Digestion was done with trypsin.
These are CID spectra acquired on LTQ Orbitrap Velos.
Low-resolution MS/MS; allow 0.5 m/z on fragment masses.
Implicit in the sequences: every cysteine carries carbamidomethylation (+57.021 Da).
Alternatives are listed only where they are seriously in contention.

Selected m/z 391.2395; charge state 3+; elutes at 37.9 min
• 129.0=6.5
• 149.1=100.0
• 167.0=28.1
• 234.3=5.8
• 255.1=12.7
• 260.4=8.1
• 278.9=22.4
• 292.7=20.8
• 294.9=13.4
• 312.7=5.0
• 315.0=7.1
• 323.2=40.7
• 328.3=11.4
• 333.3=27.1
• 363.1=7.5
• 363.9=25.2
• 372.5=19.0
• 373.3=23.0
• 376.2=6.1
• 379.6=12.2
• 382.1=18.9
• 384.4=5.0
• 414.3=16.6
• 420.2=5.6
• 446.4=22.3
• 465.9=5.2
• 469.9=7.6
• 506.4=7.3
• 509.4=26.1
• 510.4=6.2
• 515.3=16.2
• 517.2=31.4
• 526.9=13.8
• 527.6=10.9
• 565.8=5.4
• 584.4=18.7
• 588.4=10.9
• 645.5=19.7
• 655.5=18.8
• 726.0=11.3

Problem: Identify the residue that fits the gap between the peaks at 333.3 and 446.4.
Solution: For a gap of 113.1, the match is leucine or isoleucine (L/I), with residue mass 113.1.

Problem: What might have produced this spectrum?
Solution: AAVATLGAALVSK (99%)

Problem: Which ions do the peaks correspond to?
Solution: y2 (234.3), b7 2+ (292.7), y6 2+ (294.9), y7 2+ (323.2), b8 2+ (328.3), y3 (333.3), b9 2+ (363.9), b5 (414.3), y4 (446.4), y10 2+ (465.9), b11 2+ (469.9), y11-H2O 2+ (506.4), b6-H2O (509.4), b6-H2O isotope (510.4), y11 2+ (515.3), y5 (517.2), b7 (584.4), y6 (588.4), y7 (645.5), b8 (655.5)

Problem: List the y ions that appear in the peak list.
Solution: y2, y3, y4, y5, y6, y7, y10 and y11.